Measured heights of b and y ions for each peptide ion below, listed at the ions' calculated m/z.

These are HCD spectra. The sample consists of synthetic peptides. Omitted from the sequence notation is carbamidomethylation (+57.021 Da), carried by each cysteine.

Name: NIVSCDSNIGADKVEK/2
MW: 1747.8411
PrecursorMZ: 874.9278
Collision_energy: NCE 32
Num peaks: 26
147.113 74 y1
228.134 999 b2
276.155 111 y2
327.203 314 b3
375.224 107 y3
414.235 54 b4
503.319 193 y4
618.346 116 y5
668.314 83 y12 2+
689.383 58 y6
711.830 214 y13 2+
746.404 426 y7
761.364 224 y14 2+
776.324 32 b7
817.906 16 y15 2+
859.488 112 y8
973.531 85 y9
1003.451 32 b9
1060.563 207 y10
1131.510 20 b11
1175.590 184 y11
1335.621 193 y12
1422.653 673 y13
1473.700 24 b14
1521.721 320 y14
1602.743 18 b15

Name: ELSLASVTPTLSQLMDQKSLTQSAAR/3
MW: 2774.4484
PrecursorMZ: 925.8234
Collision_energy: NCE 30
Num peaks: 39
175.119 68 y1
243.134 180 b2
246.156 30 y2
317.193 31 y3
330.166 251 b3
404.225 79 y4
443.250 61 b4
481.275 12 y9 2+
514.287 73 b5
532.284 63 y5
545.304 28 y10 2+
601.319 39 b6
633.331 108 y6
668.338 30 y12 2+
724.880 22 y13 2+
746.416 55 y7
788.909 28 y14 2+
801.435 24 b8
832.425 101 y15 2+
833.448 244 y8
888.967 92 y16 2+
939.491 51 y17 2+
961.543 87 y9
988.018 999 y18 2+
1038.541 774 y19 2+
1088.076 219 y20 2+
1089.601 223 y10
1122.593 51 b21 2+
1131.592 511 y21 2+
1167.110 351 y22 2+
1204.628 126 y11
1223.652 61 y23 2+
1267.168 75 y24 2+
1335.669 185 y12
1448.753 89 y13
1576.811 44 y14
1663.843 101 y15
1776.927 13 y16
1975.028 24 y18

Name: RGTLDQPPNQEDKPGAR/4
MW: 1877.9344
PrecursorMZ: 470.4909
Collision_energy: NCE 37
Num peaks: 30
158.092 12 b3 2+
175.119 101 y1
200.619 65 y4 2+
214.130 56 b2
214.634 4 b4 2+
246.156 14 y2
264.666 15 y5 2+
272.148 34 b5 2+
303.178 80 y3
315.178 274 b3
322.180 11 y6 2+
371.188 8 y10 3+
384.704 3 b7 2+
386.701 5 y7 2+
400.230 568 y4
403.539 38 y11 3+
428.262 367 b4
450.730 29 y8 2+
507.752 143 y9 2+
526.262 84 b14 3+
528.325 382 y5
543.289 999 b5
556.278 399 y10 2+
604.805 396 y11 2+
643.352 214 y6
671.347 274 b6
772.395 134 y7
900.453 112 y8
1014.496 104 y9
1111.549 80 y10

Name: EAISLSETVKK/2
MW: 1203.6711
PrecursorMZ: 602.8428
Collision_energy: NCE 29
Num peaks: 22
147.113 78 y1
201.087 472 b2
275.208 126 y2
314.171 94 b3
346.203 4 y6 2+
374.276 39 y3
401.203 62 b4
402.745 25 y7 2+
446.261 172 y8 2+
475.324 78 y4
502.803 299 y9 2+
514.287 9 b5
538.322 91 y10 2+
601.319 6 b6
604.366 88 y5
691.398 579 y6
804.483 314 y7
831.409 5 b8
891.515 999 y8
1004.599 209 y9
1058.573 8 b10
1075.636 15 y10

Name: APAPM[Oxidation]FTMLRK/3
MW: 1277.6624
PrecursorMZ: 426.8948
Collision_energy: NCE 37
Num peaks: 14
147.113 409 y1
169.097 999 b2
240.134 92 b3
303.214 58 y2
324.697 26 y5 2+
337.187 35 b4
416.298 180 y3
471.749 36 y7 2+
484.222 32 b5
520.275 308 y8 2+
547.338 307 y4
648.386 302 y5
795.455 351 y6
942.490 75 y7

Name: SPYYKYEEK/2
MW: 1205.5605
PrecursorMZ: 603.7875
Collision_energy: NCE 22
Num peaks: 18
147.113 177 y1
185.092 245 b2
276.155 550 y2
320.160 9 b5 2+
348.155 211 b3
405.198 38 y3
511.219 108 b4
511.745 999 y7 2+
530.735 33 b8 2+
560.271 638 y8 2+
568.261 164 y4
639.314 79 b5
696.356 177 y5
802.377 28 b6
859.420 281 y6
931.420 382 b7
1022.483 262 y7
1060.462 133 b8

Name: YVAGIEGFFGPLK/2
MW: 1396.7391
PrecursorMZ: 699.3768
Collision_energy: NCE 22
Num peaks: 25
147.113 45 y1
260.197 5 y2
263.139 925 b2
334.176 270 b3
357.250 64 y3
391.198 162 b4
414.271 143 y4
447.740 2 y8 2+
504.282 289 b5
532.792 13 y10 2+
561.340 97 y5
568.311 385 y11 2+
617.845 59 y12 2+
633.324 128 b6
708.408 58 y6
765.429 350 y7
837.414 28 b8
894.472 633 y8
984.483 35 b9
1007.556 95 y9
1041.504 19 b10
1064.578 342 y10
1135.615 999 y11
1234.683 20 y12
1251.641 19 b12

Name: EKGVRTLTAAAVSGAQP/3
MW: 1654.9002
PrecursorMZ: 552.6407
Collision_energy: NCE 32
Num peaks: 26
116.071 999 y1
244.129 54 y2
258.145 23 b2
315.166 49 y3
414.235 14 b4
478.780 40 b9 2+
514.298 261 b10 2+
549.817 852 b11 2+
570.336 9 b5
599.351 310 b12 2+
621.844 58 y13 2+
642.867 99 b13 2+
671.378 186 y14 2+
671.383 186 b6
706.896 80 b15 2+
770.926 37 b16 2+
784.468 23 b7
885.515 10 b8
956.552 32 b9
1027.589 69 b10
1098.627 184 b11
1197.695 69 b12
1242.680 5 y13
1284.727 14 b13
1341.749 9 y14
1412.786 28 b15

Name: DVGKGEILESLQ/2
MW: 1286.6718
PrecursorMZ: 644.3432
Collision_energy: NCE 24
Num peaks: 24
147.076 999 y1
215.103 83 b2
260.160 245 y2
347.193 199 y3
400.219 26 b4
406.729 21 b8 2+
457.241 15 b5
471.251 82 b9 2+
476.235 146 y4
514.767 149 b10 2+
537.295 59 y10 2+
571.309 71 b11 2+
586.283 81 b6
586.830 14 y11 2+
589.319 138 y5
699.367 204 b7
702.403 41 y6
812.451 195 b8
888.467 14 y8
941.494 278 b9
1016.562 8 y9
1028.526 258 b10
1073.584 96 y10
1141.610 341 b11

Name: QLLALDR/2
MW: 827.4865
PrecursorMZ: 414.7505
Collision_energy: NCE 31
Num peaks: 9
175.119 384 y1
242.150 127 b2
290.146 150 y2
294.179 23 y5 2+
355.234 48 b3
403.230 384 y3
474.267 832 y4
587.351 999 y5
700.435 91 y6

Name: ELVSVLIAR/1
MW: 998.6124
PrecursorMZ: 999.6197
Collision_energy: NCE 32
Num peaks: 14
175.119 999 y1
243.134 334 b2
246.156 175 y2
342.202 378 b3
359.240 160 y3
429.234 445 b4
472.324 167 y4
528.303 446 b5
571.393 94 y5
641.387 599 b6
658.425 92 y6
754.471 118 b7
757.493 55 y7
870.577 449 y8

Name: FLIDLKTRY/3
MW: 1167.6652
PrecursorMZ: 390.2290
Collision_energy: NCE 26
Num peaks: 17
182.081 5 y1
220.119 1 y3 2+
261.160 187 b2
284.166 54 y4 2+
338.182 15 y2
340.708 692 y5 2+
374.244 14 b3
398.222 288 y6 2+
439.230 264 y3
454.764 999 y7 2+
489.271 43 b4
494.303 2 b8 2+
511.306 653 y8 2+
567.325 142 y4
680.409 76 y5
795.436 157 y6
908.520 8 y7